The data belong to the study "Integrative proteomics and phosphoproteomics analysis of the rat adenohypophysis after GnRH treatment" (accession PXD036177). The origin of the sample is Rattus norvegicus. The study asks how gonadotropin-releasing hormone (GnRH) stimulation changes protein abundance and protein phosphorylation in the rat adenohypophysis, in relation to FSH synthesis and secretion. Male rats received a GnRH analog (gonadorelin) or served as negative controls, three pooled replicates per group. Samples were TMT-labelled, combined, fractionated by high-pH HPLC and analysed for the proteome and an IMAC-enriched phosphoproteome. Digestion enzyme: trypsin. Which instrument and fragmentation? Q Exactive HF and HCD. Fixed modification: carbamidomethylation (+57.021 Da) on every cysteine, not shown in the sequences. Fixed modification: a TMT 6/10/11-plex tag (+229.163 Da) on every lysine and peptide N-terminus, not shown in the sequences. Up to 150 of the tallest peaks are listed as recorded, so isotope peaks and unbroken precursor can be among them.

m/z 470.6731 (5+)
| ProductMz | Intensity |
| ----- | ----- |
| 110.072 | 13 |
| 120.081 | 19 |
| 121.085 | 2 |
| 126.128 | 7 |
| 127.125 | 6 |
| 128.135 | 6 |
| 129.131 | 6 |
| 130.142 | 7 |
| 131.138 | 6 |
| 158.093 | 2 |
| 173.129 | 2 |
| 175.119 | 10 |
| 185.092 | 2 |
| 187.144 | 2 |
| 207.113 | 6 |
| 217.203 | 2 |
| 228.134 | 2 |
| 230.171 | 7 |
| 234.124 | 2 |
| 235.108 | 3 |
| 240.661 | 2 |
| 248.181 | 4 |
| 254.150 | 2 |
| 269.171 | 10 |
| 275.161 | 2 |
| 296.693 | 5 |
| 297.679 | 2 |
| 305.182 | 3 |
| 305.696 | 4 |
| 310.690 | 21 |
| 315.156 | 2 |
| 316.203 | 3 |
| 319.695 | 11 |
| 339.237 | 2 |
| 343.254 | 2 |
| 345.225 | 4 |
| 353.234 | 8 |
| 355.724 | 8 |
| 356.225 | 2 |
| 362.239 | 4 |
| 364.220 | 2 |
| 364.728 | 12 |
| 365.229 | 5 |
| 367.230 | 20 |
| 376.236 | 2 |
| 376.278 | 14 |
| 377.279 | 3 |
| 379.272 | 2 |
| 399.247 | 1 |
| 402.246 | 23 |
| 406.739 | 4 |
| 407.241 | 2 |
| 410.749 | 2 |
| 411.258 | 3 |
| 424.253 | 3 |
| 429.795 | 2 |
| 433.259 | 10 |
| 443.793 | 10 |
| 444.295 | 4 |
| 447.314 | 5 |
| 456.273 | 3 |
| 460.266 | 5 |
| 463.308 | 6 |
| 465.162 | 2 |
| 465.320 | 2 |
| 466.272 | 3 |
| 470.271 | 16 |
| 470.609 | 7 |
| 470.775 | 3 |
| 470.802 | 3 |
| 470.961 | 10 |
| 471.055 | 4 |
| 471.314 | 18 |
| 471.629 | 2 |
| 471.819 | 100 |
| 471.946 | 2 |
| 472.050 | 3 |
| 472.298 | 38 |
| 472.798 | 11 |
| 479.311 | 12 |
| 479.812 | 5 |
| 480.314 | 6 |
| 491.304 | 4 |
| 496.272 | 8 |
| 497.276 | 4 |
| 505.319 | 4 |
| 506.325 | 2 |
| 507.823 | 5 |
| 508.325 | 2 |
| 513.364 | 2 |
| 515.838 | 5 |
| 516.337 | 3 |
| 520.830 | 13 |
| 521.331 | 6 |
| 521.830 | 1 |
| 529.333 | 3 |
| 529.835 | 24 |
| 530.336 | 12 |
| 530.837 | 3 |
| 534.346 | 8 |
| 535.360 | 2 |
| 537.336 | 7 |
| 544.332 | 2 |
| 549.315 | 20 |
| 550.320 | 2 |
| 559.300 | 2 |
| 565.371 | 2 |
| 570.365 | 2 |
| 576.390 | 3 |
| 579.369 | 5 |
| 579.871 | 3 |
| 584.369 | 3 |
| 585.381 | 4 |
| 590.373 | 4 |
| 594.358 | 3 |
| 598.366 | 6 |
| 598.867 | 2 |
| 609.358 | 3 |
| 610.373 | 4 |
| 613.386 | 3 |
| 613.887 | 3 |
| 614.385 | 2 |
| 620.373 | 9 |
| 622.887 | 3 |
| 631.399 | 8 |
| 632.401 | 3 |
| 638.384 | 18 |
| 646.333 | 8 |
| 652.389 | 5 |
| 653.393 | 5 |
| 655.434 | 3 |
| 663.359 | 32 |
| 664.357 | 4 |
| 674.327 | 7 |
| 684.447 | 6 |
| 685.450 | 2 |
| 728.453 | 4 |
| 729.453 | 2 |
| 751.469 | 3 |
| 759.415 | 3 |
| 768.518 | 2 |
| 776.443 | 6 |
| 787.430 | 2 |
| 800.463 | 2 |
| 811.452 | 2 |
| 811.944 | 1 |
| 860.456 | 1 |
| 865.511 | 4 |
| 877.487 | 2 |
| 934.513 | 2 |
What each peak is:
376.278,y1 +K
447.314,y2 +A
534.346,y3 +S
631.399,y4 +P
316.203,y4++
728.453,y5 +P
364.728,y5++
343.254,b1 +L
379.272,b3++ +KG
443.793,b4++ +E
479.311,b5++ +A
529.835,b6++ +T
579.369,b7++ +V
622.887,b8++ +S
811.452,b11++ +FDD
516.337,y3-H2O
613.386,y4-H2O
355.724,y5-H2O++
520.830,b6-H2O++
570.365,b7-H2O++
465.162,int(SFDD)
544.332,int(KGE)
120.081,Imm-F
230.171,whole tag
126.128,reporter ion
127.125,reporter ion
128.135,reporter ion
129.131,reporter ion
130.142,reporter ion
131.138,reporter ion
121.085,Imm-F M+1
356.225,y5-H2O++ M+1
365.229,y5++ M+1
377.279,y1 M+1
444.295,b4++ M+1
479.812,b5++ M+1
480.314,b5++ M+2
521.331,b6-H2O++ M+1
521.830,b6-H2O++ M+2
530.336,b6++ M+1
530.837,b6++ M+2
579.871,b7++ M+1
614.385,y4-H2O M+1
632.401,y4 M+1
729.453,y5 M+1
Leading candidate: LKGEATVSFDDPPSAK [high]
Theoretical neutral mass: 2348.3196 Da
Precursor mass error: +4.0 ppm
Intensity explained: 28%
Bonds covered: 12 of 15
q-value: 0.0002
Observed mass: 2348.329 Da